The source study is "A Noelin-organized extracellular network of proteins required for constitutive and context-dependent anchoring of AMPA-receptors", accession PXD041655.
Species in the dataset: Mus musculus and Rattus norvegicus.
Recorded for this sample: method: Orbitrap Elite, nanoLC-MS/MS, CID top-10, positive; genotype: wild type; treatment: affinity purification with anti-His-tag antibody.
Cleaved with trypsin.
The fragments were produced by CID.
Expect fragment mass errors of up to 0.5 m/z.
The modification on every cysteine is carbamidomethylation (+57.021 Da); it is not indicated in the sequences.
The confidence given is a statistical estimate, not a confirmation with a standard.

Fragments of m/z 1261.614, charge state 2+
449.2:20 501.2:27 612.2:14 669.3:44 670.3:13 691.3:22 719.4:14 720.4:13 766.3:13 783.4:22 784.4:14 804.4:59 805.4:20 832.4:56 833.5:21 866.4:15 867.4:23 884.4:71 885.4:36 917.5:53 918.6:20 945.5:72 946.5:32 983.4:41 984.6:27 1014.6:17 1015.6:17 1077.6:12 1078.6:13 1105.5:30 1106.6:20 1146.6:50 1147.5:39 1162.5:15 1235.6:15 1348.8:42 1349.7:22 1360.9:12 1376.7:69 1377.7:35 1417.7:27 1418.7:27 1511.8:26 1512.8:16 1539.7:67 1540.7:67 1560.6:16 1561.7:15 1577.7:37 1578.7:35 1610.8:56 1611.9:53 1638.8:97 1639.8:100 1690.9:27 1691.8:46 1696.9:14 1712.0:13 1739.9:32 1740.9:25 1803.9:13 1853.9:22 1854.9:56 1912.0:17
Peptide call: RSAGEAFIICGTLYVTNGYSGGTK
Match confidence: 0.99
Modifications: only the fixed ones; Matched intensity: 78%; Backbone bonds with an ion: 13 of 23; Stretches of unproven order: R1-E5, A6-F7, T12-L13, S20-K24
Ion assignments:
449.2: y5
501.2: b5
612.2: y6
669.3: y7
670.3: y7+i
691.3: a7
719.4: b7
766.3: y8-NH3
783.4: y8
784.4: y8+i
804.4: a8
832.4: b8
833.5: b8+i
866.4: y9-H2O
867.4: y9-NH3
884.4: y9
885.4: y9+i
917.5: a9
945.5: b9
946.5: b9+i
983.4: y10
984.6: y10+i
1077.6: a10
1105.5: b10
1106.6: b10+i
1146.6: y11
1147.5: y11+i
1162.5: b11
1235.6: a12
1360.9: y13
1376.7: b13
1377.7: b13+i
1417.7: y14
1418.7: y14+i
1539.7: b14
1540.7: b14+i
1560.6: y15-NH3
1561.7: y15-NH3+i
1577.7: y15
1578.7: y15+i
1638.8: b15
1639.8: b15+i
1690.9: y16
1739.9: b16
1740.9: b16+i
1803.9: y17
1853.9: b17